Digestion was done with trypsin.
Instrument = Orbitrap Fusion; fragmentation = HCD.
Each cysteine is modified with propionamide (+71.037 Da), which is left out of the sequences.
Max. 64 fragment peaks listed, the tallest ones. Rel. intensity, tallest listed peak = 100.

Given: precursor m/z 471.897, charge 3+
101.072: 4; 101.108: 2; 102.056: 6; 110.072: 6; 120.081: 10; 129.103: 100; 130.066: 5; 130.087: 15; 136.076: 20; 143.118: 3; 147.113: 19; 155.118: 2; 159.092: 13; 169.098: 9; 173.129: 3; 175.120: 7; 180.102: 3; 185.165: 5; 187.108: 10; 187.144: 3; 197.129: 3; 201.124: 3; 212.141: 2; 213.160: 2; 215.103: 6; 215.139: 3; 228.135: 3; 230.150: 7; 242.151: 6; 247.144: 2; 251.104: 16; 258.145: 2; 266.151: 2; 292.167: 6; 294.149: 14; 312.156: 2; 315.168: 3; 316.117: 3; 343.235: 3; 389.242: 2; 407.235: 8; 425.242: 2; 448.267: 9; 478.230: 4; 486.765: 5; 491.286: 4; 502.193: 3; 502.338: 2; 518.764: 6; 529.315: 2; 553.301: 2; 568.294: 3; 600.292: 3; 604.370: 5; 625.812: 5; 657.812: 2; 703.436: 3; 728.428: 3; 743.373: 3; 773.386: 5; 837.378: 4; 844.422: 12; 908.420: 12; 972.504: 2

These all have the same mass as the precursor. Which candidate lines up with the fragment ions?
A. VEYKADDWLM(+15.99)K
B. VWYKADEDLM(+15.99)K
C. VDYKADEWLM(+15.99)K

VDYKADEWLM(+15.99)K, option C. Looking at matched b and y ions, we get 4 for A, 5 for B and 9 for C.

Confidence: 0.99
Identified fragments:
m/z 101.108: immonium K
m/z 102.056: immonium E
m/z 129.103: y1-H2O
m/z 130.087: y1-NH3
m/z 136.076: immonium Y
m/z 147.113: y1
m/z 159.092: immonium W
m/z 187.108: a2
m/z 215.103: b2
m/z 230.150: y2-CH4SO
m/z 294.149: y2
m/z 315.168: internal-KAD
m/z 316.117: internal-ADE
m/z 343.235: y3-CH4SO
m/z 407.235: y3
m/z 478.230: internal-DYKA
m/z 486.765: y8-CH4SO²⁺
m/z 502.193: internal-ADEW
m/z 518.764: y8²⁺
m/z 529.315: y4-CH4SO
m/z 568.294: y9-CH4SO²⁺
m/z 600.292: y9²⁺
m/z 625.812: y10-CH4SO²⁺
m/z 657.812: y10²⁺
m/z 773.386: y6-CH4SO
m/z 837.378: y6
m/z 844.422: y7-CH4SO
m/z 908.420: y7